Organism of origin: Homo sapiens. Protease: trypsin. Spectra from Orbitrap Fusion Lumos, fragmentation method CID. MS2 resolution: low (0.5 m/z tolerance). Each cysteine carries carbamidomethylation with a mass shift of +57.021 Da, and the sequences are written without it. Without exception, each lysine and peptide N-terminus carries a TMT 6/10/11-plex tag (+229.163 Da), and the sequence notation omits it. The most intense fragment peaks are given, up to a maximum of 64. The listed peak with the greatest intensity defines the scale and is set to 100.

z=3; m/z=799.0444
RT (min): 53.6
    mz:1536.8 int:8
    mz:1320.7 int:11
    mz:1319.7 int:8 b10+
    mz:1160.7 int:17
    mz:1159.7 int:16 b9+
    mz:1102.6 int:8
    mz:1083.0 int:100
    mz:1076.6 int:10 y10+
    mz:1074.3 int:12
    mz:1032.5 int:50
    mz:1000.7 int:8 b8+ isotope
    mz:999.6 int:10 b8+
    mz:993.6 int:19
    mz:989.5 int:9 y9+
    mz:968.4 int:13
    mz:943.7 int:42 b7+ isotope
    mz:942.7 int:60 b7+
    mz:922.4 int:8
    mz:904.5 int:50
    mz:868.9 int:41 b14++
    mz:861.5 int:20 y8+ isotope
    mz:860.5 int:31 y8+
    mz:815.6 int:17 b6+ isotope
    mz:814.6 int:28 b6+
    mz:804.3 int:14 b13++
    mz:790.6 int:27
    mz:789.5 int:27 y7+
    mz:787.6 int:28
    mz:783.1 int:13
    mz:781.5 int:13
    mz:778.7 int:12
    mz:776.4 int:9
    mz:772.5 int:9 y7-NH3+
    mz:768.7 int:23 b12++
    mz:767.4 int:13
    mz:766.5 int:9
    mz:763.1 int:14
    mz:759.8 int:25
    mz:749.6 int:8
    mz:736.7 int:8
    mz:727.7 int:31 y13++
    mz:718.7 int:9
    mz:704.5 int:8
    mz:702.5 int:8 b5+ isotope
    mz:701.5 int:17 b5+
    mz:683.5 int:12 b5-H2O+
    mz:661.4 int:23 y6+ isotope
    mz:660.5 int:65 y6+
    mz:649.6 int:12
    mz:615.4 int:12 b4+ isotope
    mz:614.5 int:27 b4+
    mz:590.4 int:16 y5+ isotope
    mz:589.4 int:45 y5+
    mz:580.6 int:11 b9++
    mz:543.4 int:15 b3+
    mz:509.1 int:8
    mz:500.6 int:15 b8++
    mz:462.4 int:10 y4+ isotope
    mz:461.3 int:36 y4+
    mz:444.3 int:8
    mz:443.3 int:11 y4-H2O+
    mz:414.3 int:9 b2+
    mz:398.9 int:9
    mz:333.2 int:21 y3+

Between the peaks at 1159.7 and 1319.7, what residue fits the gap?
Gap: 160.0 | Match: cysteine (C) with carbamidomethylation | Residue mass: 160.0

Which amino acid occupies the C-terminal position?
Residue: arginine (R).

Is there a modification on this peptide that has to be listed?
None to report.

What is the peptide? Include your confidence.
AIEASLQGCCSEAEAQQTGR, very strong

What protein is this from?
Granule associated Rac and RHOG effector protein 1 (GARRE1, O15063), residues 308 to 327.

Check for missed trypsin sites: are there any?
Missed sites: 0.